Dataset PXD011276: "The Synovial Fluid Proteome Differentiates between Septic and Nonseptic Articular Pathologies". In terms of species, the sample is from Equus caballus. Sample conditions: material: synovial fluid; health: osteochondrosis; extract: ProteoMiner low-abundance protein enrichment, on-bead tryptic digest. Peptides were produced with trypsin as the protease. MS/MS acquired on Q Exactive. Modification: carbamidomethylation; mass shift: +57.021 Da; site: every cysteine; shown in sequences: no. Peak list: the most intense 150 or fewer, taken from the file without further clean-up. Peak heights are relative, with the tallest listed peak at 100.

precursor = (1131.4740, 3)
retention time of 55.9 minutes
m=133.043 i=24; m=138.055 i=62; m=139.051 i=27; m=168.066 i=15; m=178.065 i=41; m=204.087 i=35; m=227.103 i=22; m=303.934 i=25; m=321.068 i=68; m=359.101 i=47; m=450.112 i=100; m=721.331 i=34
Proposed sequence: CCELPFPEQACCAEEEKSAFIDELCGSR (60%); alternatively other (40%)
Precursor neutral mass: 3391.400 Da
Assignments: a1 at 133.043, int. PE at 227.103, b2 at 321.068, b3 at 450.112, y6 at 721.331